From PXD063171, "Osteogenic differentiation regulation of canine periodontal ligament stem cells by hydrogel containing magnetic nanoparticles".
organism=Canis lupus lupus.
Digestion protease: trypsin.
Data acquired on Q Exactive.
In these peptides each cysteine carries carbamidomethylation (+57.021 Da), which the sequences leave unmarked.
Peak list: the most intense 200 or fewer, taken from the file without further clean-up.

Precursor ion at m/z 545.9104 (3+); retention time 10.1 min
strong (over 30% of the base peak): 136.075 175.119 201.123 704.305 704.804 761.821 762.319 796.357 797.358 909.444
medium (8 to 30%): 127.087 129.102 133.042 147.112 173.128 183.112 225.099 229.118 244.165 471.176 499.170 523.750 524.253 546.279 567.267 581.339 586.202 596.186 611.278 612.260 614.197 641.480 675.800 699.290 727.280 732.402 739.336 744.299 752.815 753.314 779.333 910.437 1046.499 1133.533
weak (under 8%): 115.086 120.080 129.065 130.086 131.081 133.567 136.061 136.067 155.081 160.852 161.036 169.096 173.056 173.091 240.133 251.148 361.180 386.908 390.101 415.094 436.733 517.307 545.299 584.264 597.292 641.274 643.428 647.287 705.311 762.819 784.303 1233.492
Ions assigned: y1 +R = 175.119, y3 +AD = 361.180, y5 +SY = 611.278, y6 +Q = 739.336, y7 +G = 796.357, y8 +L = 909.444, y9 +H = 1046.499, y9²⁺ = 523.750, y10 +S = 1133.533, y10²⁺ = 567.267, y11²⁺ +C = 647.287, y12²⁺ +G = 675.800, y13²⁺ +G = 704.305, y14²⁺ +D = 761.821, b2 +ID = 229.118, b7 = 727.280, y7-NH3 = 779.333, y14-H2O²⁺ = 752.815, a2 = 201.123, a7 = 699.290, internal-DG = 173.056, internal-SH = 225.099, internal-HL = 251.148, immonium C(cam) = 133.042, immonium Y = 136.075, y9²⁺ M+1 = 524.253, y13²⁺ M+1 = 704.804, y13²⁺ M+2 = 705.311, y14-H2O²⁺ M+1 = 753.314, y14²⁺ M+1 = 762.319, y14²⁺ M+2 = 762.819, y7 M+1 = 797.358
Putative peptide: IDGGCSHLGQSYADR, probability 99%
Mods: only the fixed ones
Precursor mass error: -0.8 ppm
Intensity explained: 69%
Bonds covered: 12 of 14
Protein: Collagen type III alpha 1 chain (COL3A1, A0A8C0MYN9)
Location: 28-42
Protein's organism: Canis lupus
Residues whose order the peaks leave open: S11-Y12, A13-D14